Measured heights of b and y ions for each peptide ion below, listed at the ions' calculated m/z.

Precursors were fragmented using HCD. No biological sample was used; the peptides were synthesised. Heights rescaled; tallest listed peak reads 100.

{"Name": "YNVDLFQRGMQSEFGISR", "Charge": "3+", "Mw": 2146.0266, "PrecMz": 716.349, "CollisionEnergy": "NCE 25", "ms2": [[175.119, 3, "y1"], [290.166, 1, "y5^2"], [375.235, 1, "y3"], [432.257, 10, "y4"], [462.233, 1, "y8^2"], [579.325, 20, "y5"], [612.795, 4, "b10^2"], [634.314, 1, "y11^2"], [676.824, 3, "b11^2"], [698.344, 5, "y12^2"], [708.367, 11, "y6"], [720.340, 3, "b12^2"], [771.878, 3, "y13^2"], [784.862, 3, "b13^2"], [795.400, 13, "y7"], [828.420, 3, "y14^2"], [880.420, 1, "b7"], [885.933, 5, "y15^2"], [923.458, 6, "y8"], [935.467, 3, "y16^2"], [943.449, 100, "b16^2"], [992.489, 3, "y17^2"], [1224.583, 1, "b10"]]}

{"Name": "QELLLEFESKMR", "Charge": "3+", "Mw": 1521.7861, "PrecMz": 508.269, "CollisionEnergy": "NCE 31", "ms2": [[175.119, 18, "y1"], [258.108, 8, "b2"], [261.147, 12, "y4^2"], [306.159, 10, "y2"], [325.668, 3, "y5^2"], [371.193, 6, "b3"], [399.202, 48, "y6^2"], [434.254, 9, "y3"], [463.724, 37, "y7^2"], [484.277, 4, "b4"], [520.266, 100, "y8^2"], [521.286, 57, "y4"], [576.808, 42, "y9^2"], [633.350, 23, "y10^2"], [650.329, 43, "y5"], [697.871, 4, "y11^2"], [726.403, 6, "b6"], [797.397, 52, "y6"], [926.440, 34, "y7"], [1039.524, 12, "y8"]]}

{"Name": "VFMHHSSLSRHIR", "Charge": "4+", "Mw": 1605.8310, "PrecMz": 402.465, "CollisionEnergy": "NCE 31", "ms2": [[175.119, 16, "y1"], [288.203, 1, "y2"], [364.872, 13, "y9^3"], [410.559, 50, "y10^3"], [425.262, 4, "y3"], [434.759, 6, "y7^2"], [454.239, 11, "y11^3"], [478.275, 36, "y8^2"], [503.261, 21, "y12^3"], [546.805, 100, "y9^2"], [615.334, 33, "y10^2"], [680.854, 3, "y11^2"]]}

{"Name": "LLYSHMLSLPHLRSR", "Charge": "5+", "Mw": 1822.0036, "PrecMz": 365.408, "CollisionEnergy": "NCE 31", "ms2": [[175.119, 7, "y1"], [227.175, 4, "b2"], [255.821, 4, "y6^3"], [262.151, 5, "y2"], [266.172, 4, "y4^2"], [334.701, 22, "y5^2"], [383.228, 100, "y6^2"], [418.252, 2, "y3"], [439.770, 12, "y7^2"], [449.587, 32, "y11^3"], [473.247, 2, "b8^2"], [478.598, 13, "y12^3"], [483.286, 46, "y8^2"], [532.952, 5, "y13^3"], [539.828, 69, "y9^2"], [605.348, 99, "y10^2"], [668.395, 3, "y5"], [673.877, 10, "y11^2"], [717.393, 5, "y12^2"], [745.370, 1, "b6"], [765.448, 8, "y6"], [965.564, 1, "y8"]]}

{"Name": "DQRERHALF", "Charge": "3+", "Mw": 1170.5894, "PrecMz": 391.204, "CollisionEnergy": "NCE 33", "ms2": [[166.086, 69, "y1"], [244.093, 1, "b2"], [279.170, 4, "y2"], [343.172, 16, "b5^2"], [400.194, 1, "b3"], [411.702, 76, "b6^2"], [447.220, 100, "b7^2"], [464.759, 1, "y7^2"], [503.762, 20, "b8^2"], [528.789, 1, "y8^2"], [529.237, 2, "b4"], [685.338, 6, "b5"], [893.434, 1, "b7"]]}

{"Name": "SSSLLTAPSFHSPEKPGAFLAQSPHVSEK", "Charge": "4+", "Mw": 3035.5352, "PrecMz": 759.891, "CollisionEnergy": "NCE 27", "ms2": [[147.113, 3, "y1"], [175.071, 11, "b2"], [262.103, 21, "b3"], [276.155, 1, "y2"], [348.687, 2, "y6^2"], [363.187, 10, "y3"], [375.187, 24, "b4"], [456.233, 1, "y8^2"], [462.256, 3, "y4"], [488.271, 11, "b5"], [491.751, 2, "y9^2"], [548.293, 2, "y10^2"], [589.319, 3, "b6"], [599.315, 3, "y5"], [621.828, 1, "y11^2"], [657.346, 1, "y12^2"], [660.356, 3, "b7"], [682.685, 3, "y19^3"], [696.367, 13, "y6"], [709.369, 2, "b21^3"], [731.708, 2, "y20^3"], [734.383, 17, "y14^2"], [760.718, 32, "y21^3"], [783.400, 11, "y7"], [785.399, 3, "b15^2"], [793.069, 61, "y22^3"], [798.431, 5, "y15^2"], [816.748, 38, "y23^3"], [844.441, 7, "b9"], [850.431, 89, "y24^3"], [888.126, 100, "y25^3"], [911.458, 20, "y8"], [911.478, 20, "y17^2"], [925.820, 10, "y26^3"], [954.994, 7, "y18^2"], [982.495, 13, "y9"], [1023.524, 8, "y19^2"], [1095.579, 3, "y10"], [1140.574, 2, "y21^2"], [1189.100, 9, "y22^2"], [1242.648, 2, "y11"], [1467.759, 2, "y14"]]}